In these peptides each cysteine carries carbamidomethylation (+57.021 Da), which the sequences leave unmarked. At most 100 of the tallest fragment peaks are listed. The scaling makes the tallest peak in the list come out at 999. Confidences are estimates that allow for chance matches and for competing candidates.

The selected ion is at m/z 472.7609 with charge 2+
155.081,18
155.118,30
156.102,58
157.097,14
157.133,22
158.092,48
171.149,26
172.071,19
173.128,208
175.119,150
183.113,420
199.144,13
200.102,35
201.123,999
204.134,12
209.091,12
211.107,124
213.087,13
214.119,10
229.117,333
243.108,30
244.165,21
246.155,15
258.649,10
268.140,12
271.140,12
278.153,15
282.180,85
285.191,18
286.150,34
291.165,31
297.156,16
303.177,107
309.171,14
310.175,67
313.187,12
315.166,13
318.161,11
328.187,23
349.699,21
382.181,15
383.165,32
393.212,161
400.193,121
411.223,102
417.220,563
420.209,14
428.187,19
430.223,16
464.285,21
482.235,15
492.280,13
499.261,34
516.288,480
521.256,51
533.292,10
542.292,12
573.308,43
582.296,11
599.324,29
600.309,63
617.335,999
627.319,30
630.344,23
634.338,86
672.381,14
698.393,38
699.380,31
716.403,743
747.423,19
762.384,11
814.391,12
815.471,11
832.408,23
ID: EVVTVNGAR
How sure: 0.99
Mods: none | Calculated monoisotopic mass: 943.5087 Da | Error: -1.5 ppm | Share of listed intensity explained: 75% | Bonds covered: 8 of 8 | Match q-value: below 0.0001 | Protein match: Phosphomannomutase/phosphoglucomutase (algC, Q5LUV6) | Taxon: Ruegeria pomeroyi | Observed mass: 943.507 Da
Matched peaks: 175.119 y1 | 246.155 y2 | 303.177 y3 | 417.220 y4 | 516.288 y5 | 258.649 y5++ | 617.335 y6 | 309.171 y6++ | 716.403 y7 | 815.471 y8 | 229.117 b2 | 328.187 b3 | 158.092 y1-NH3 | 286.150 y3-NH3 | 400.193 y4-NH3 | 499.261 y5-NH3 | 599.324 y6-H2O | 600.309 y6-NH3 | 698.393 y7-H2O | 349.699 y7-H2O++ | 211.107 b2-H2O | 310.175 b3-H2O | 411.223 b4-H2O | 201.123 a2 | 171.149 VV-CO internal | 172.071 NG internal | 199.144 VV internal | 214.119 VN internal | 243.108 NGA internal | 271.140 VNG internal | 297.156 TVN-H2O internal | 315.166 TVN internal

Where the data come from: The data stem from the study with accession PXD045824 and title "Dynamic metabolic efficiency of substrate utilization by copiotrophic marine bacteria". The study covers Alteromonas macleodii and Ruegeria pomeroyi DSS-3. The sample: strain: DSS-3; material: cells; medium: acetate. enzyme=trypsin. Mass spectrometer: Orbitrap Fusion.